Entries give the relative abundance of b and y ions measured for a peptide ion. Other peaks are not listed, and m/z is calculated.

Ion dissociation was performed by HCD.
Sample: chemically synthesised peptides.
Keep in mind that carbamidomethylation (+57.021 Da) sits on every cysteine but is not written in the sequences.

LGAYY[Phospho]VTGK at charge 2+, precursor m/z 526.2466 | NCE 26
147.113 0.03 = y1, 171.113 0.41 = b2, 204.134 0.08 = y2
242.150 0.21 = b3, 305.182 0.09 = y3, 404.250 0.08 = y4
405.213 0.02 = b4, 405.675 0.13 = y6^2, 441.194 0.39 = y7^2
469.705 0.08 = y8^2, 647.280 0.38 = y5, 747.311 0.02 = b6
810.343 0.52 = y6, 848.359 0.01 = b7, 881.380 0.44 = y7
938.402 1.00 = y8

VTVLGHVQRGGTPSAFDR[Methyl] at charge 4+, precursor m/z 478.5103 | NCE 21
189.135 0.01 = y1, 201.123 0.14 = b2, 226.119 0.02 = y3^2
261.637 0.01 = y4^2, 304.162 0.02 = y2, 353.680 0.03 = y6^2
451.230 0.07 = y3, 463.925 0.02 = b14^3, 481.248 0.02 = y13^3
500.255 0.08 = y14^3, 522.267 0.05 = y4, 537.950 0.19 = y15^3
570.973 1.00 = y16^3, 603.341 0.07 = b12^2, 604.655 0.89 = y17^3
609.299 0.02 = y5, 652.839 0.03 = y12^2, 695.383 0.05 = b14^2
706.352 0.01 = y6, 730.902 0.03 = b15^2, 749.879 0.04 = y14^2
806.421 0.03 = y15^2

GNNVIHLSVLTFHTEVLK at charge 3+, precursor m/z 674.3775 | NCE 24
147.113 0.17 = y1, 172.072 0.14 = b2, 260.197 0.07 = y2
286.115 0.25 = b3, 359.265 0.05 = y3, 363.711 0.12 = y6^2
385.183 0.31 = b4, 418.225 0.01 = b8^2, 437.245 0.10 = y7^2
467.759 0.03 = b9^2, 487.769 0.16 = y8^2, 488.308 0.03 = y4
498.267 0.07 = b5, 524.301 0.03 = b10^2, 544.311 0.13 = y9^2
574.825 0.07 = b11^2, 589.356 0.14 = y5, 593.845 0.03 = y10^2
635.326 0.07 = b6, 637.361 0.11 = y11^2, 648.359 0.02 = b12^2
693.903 0.17 = y12^2, 716.888 0.08 = b13^2, 726.414 0.24 = y6
748.410 0.07 = b7, 762.433 0.64 = y13^2, 767.412 0.04 = b14^2
818.975 1.00 = y14^2, 831.934 0.13 = b15^2, 835.442 0.05 = b8
868.509 0.22 = y15^2, 873.483 0.16 = y7, 881.468 0.26 = b16^2
925.530 0.18 = y16^2, 934.510 0.11 = b9, 938.010 0.26 = b17^2
974.531 0.22 = y8, 1047.595 0.08 = b10, 1087.615 0.07 = y9
1148.642 0.04 = b11, 1186.683 0.02 = y10, 1273.715 0.06 = y11
1295.711 0.03 = b12, 1386.799 0.03 = y12

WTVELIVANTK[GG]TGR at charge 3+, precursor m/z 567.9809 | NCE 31
175.119 0.11 = y1, 232.140 0.10 = y2, 288.134 0.26 = b2
333.188 0.36 = y3, 338.690 0.13 = y5^2, 387.203 0.11 = b3
395.712 0.14 = y6^2, 431.230 0.19 = y7^2, 480.765 0.16 = y8^2
516.245 0.06 = b4, 537.307 0.08 = y9^2, 575.326 0.35 = y4
593.849 0.07 = y10^2, 629.329 0.14 = b5, 658.370 0.18 = y11^2
676.374 0.37 = y5, 685.377 0.04 = b11^2, 707.904 0.04 = y12^2
742.413 0.16 = b6, 758.428 0.08 = y13^2, 790.417 0.74 = y6
841.482 0.06 = b7, 861.454 1.00 = y7, 960.522 0.75 = y8
1073.606 0.19 = y9, 1186.690 0.05 = y10

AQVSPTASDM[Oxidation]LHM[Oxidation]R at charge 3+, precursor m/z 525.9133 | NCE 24
175.119 0.01 = y1, 200.103 0.67 = b2, 299.171 0.15 = b3
322.154 0.03 = y2, 386.203 0.06 = b4, 459.213 0.03 = y3
461.199 0.02 = y7^2, 496.718 0.03 = y8^2, 547.242 0.04 = y9^2
595.768 0.86 = y10^2, 639.284 0.93 = y11^2, 688.818 1.00 = y12^2
719.333 0.02 = y5, 834.360 0.02 = y6, 921.392 0.04 = y7
992.429 0.02 = y8, 1093.476 0.02 = y9, 1190.529 0.01 = y10

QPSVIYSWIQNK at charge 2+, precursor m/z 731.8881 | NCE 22
147.113 0.06 = y1, 226.119 0.02 = b2, 261.156 0.17 = y2
313.151 0.01 = b3, 389.214 0.23 = y3, 412.219 0.03 = b4
502.298 0.17 = y4, 525.303 0.05 = b5, 526.282 0.03 = y8^2
575.816 0.01 = y9^2, 619.332 0.03 = y10^2, 667.859 0.06 = y11^2
688.366 0.21 = b6, 775.398 0.54 = b7, 938.473 1.00 = y7
1051.557 0.49 = y8, 1074.562 0.02 = b9, 1150.625 0.02 = y9
1202.620 0.01 = b10, 1237.658 0.07 = y10

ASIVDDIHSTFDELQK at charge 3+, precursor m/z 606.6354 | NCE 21
147.113 0.02 = y1, 159.076 0.09 = b2, 272.160 0.07 = b3
371.229 0.04 = b4, 517.298 0.02 = y4, 552.770 0.02 = y9^2
609.312 0.06 = y10^2, 666.825 0.03 = y11^2, 724.339 0.33 = y12^2
773.873 1.00 = y13^2, 830.415 0.28 = y14^2, 873.931 0.08 = y15^2
967.473 0.01 = y8

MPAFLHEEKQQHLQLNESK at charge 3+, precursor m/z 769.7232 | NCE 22
234.145 0.67 = y2, 874.440 1.00 = y14^2, 930.982 0.33 = y15^2
1004.516 0.33 = y16^2, 1037.512 1.00 = b17^2, 1040.035 0.67 = y17^2
1088.561 0.67 = y18^2

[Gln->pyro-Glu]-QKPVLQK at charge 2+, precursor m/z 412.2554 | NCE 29
147.113 0.13 = y1, 240.134 0.72 = b2, 275.171 0.13 = y2
292.692 0.22 = y5^2, 337.187 0.05 = b3, 339.203 0.01 = b6^2
388.255 0.29 = y3, 436.255 0.11 = b4, 487.324 0.10 = y4
549.340 0.09 = b5, 584.377 1.00 = y5, 677.398 0.03 = b6

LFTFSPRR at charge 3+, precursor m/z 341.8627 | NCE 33
175.119 1.00 = y1, 214.640 0.09 = y3^2, 258.156 0.08 = y4^2
261.160 0.03 = b2, 331.690 0.24 = y5^2, 382.214 0.76 = y6^2
428.273 0.15 = y3, 455.748 0.43 = y7^2, 515.305 0.23 = y4
662.373 0.13 = y5, 763.421 0.06 = y6

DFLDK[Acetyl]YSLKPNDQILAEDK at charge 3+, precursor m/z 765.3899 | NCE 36
147.113 0.24 = y1, 262.140 0.60 = y2, 263.103 0.90 = b2
376.187 0.11 = b3, 391.182 0.17 = y3, 462.219 0.56 = y4
491.214 0.07 = b4, 523.262 0.02 = y9^2, 571.788 0.07 = y10^2
575.304 0.50 = y5, 635.836 0.14 = y11^2, 661.319 0.05 = b5
682.348 0.02 = b11^2, 688.388 0.17 = y6, 692.378 0.02 = y12^2
735.894 0.06 = y13^2, 816.446 0.15 = y7, 817.425 0.10 = y14^2
931.473 0.11 = y8, 959.991 0.06 = y16^2, 1016.534 0.02 = y17^2
1045.516 0.10 = y9, 1142.569 1.00 = y10, 1270.664 0.11 = y11
1383.748 0.03 = y12, 1470.780 0.06 = y13

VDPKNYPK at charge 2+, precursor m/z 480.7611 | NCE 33
147.113 0.05 = y1, 215.103 0.09 = b2, 244.166 0.09 = y2
325.187 0.02 = y5^2, 373.713 1.00 = y6^2, 407.229 0.03 = y3
431.227 0.04 = y7^2, 521.272 0.11 = y4, 649.367 0.13 = y5
717.357 0.01 = b6, 746.420 0.28 = y6, 861.446 0.03 = y7

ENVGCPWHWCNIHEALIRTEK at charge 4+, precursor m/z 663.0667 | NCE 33
147.113 0.34 = y1, 244.093 0.83 = b2, 343.161 0.07 = b3
377.203 0.07 = y3, 533.304 0.21 = y4, 548.809 0.59 = y9^2
602.974 0.34 = y14^3, 605.351 0.17 = y10^2, 646.388 0.28 = y5
662.373 0.10 = y11^2, 665.000 0.14 = y15^3, 697.351 0.83 = y16^3
742.388 0.38 = y12^2, 750.695 0.24 = y17^3, 759.472 0.38 = y6
769.702 0.69 = y18^3, 830.509 1.00 = y7, 835.428 0.79 = y13^2
903.957 0.90 = y14^2, 959.552 0.97 = y8, 996.997 0.24 = y15^2
1045.523 0.66 = y16^2, 1096.611 0.55 = y9, 1323.738 0.10 = y11
1483.769 0.17 = y12